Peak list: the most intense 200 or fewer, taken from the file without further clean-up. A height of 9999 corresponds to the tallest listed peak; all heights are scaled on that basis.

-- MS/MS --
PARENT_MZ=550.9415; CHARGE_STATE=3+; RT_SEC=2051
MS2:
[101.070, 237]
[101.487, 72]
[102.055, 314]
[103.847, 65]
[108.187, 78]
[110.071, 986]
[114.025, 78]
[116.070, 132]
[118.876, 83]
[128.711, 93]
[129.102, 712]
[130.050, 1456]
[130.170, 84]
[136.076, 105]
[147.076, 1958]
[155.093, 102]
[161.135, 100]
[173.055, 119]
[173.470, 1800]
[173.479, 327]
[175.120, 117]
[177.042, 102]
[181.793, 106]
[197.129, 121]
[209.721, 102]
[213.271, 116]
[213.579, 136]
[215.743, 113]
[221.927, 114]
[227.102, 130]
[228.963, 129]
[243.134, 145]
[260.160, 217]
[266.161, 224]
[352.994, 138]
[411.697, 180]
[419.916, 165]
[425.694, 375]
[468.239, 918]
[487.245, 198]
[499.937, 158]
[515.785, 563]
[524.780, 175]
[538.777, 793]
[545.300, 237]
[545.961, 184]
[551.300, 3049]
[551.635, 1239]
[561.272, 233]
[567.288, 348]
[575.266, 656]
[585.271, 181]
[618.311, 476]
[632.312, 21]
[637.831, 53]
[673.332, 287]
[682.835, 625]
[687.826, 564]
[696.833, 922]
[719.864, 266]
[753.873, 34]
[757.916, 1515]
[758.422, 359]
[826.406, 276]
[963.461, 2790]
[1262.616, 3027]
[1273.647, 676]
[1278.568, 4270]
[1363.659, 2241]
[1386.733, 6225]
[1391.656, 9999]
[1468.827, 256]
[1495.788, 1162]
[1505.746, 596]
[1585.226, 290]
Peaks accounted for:
mz,ion
147.076,y1
260.160,y2
575.266,y5
826.406,b7
963.461,b8
538.777,b9++
567.288,b10++
1262.616,b11
1391.656,b12
130.050,y1-NH3
243.134,y2-NH3
1363.659,a12
227.102,PE internal
101.070,Imm-Q
102.055,Imm-E
110.071,Imm-H
Putative IDs:
- LPEDRSQHLGEELQ: very strong
Mods: none | Calculated mass: 1649.8009 Da | Precursor error: +1.1 ppm | Intensity explained: 44% | Bond coverage: 7 of 13 | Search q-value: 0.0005 | From protein: ATP-binding cassette sub-family C member 4 (ABCC4, O15439) | Position in protein: 48-61 | Taxon: Homo sapiens | Measured neutral mass: 1649.803 Da | Residues the ladder does not order: L1-Q7

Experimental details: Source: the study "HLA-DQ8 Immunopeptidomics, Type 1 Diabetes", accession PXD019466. The origin of the sample is Homo sapiens. Peptides presented by HLA-DQ8 were immunopurified from one EBV-transformed B lymphoblastoid cell line to identify linear, spliced and modified peptides. The design is a single sample split into HPLC fractions, with no comparison between conditions. The sample: material: B lymphoblastoid cells (EBV-transformed), HLA-DQ8 immunopurified peptides; extract: anti-HLA-DQ immunoaffinity, acid elution. Digestion protocol: none (no protease). Measurements were performed with Orbitrap Fusion as the instrument.